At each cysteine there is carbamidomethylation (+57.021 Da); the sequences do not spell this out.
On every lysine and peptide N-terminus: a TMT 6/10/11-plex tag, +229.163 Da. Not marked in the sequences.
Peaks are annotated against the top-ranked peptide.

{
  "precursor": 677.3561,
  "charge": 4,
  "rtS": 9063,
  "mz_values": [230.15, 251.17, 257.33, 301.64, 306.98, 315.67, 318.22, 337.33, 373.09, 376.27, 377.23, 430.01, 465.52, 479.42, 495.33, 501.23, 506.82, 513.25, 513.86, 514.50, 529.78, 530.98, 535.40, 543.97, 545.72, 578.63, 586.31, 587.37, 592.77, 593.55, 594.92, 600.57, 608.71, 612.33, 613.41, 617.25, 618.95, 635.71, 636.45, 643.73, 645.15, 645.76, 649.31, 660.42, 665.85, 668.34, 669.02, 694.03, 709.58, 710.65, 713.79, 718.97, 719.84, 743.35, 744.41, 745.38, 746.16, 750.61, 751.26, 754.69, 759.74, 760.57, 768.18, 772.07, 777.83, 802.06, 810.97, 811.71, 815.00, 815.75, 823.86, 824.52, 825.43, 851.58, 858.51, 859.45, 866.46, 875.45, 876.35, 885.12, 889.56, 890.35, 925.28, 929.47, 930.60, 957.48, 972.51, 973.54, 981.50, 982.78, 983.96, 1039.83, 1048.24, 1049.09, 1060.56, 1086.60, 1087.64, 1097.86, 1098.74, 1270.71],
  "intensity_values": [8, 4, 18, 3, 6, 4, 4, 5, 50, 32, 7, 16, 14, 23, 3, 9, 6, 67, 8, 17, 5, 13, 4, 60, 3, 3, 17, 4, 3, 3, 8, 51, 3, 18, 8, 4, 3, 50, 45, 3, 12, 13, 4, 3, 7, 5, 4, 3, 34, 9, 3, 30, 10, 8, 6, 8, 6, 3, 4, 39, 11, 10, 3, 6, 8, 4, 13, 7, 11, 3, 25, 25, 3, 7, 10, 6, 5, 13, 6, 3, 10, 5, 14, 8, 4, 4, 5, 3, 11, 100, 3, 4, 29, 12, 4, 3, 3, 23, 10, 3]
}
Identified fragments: y(2)++ at 257.33, b(4)++ at 373.09, y(1)+ at 376.27, y(1)+ iso1 at 377.23, b(5)++ or y(5)++ at 430.01, y(6)++ at 465.52, b(6)++ at 479.42, b(2)+ at 501.23, y(2)+ at 513.25, y(7)++ at 530.98, b(7)++ at 543.97, b(8)++ at 600.57, y(3)+ at 612.33, y(3)+ iso1 at 613.41, b(9)++ at 635.71, y(9)++ at 645.76, b(10)++ at 709.58, y(10)++ at 718.97, y(4)+ at 743.35, b(4)+ at 745.38, y(11)++ at 754.69, b(11)++ at 759.74, y(12)++ at 810.97, b(12)-H2O++ at 815.00, b(12)++ at 823.86, y(5)+ or b(5)+ at 858.51, y(13)++ at 875.45, b(13)++ at 889.56, y(14)++ or b(14)++ at 925.28, y(6)+ at 929.47, y(6)+ iso1 at 930.60, b(6)+ at 957.48, y(15)++ at 981.50, b(15)++ at 982.78, b(16)++ at 1048.24, y(7)+ at 1060.56, b(7)+ at 1086.60, b(7)+ iso1 at 1087.64, b(17)++ at 1097.86, b(9)+ at 1270.71
What it could be:
#1 RDEDLVELAFTQMADMVHK (prob. 0.99)
Modified residues: only the fixed ones
Formula: C112[13C]8H194N28[15N]2O36S2
Calculated monoisotopic mass: 2705.3923 Da
Mass error: +1.1 ppm
Bonds covered: 14 of 18
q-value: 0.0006
Protein match: X-ray repair cross-complementing protein 5 (PAPYR_6894, A0ABQ8UHH6)
Measured neutral mass: 2705.395 Da
Termini: one end was not made by the enzyme

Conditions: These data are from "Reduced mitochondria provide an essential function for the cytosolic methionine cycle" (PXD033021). The sample is from Paratrimastix pyriformis. The digest was prepared with trypsin. Measured on Orbitrap Fusion (CID). Fragment masses are of low resolution, good to about 0.5 m/z.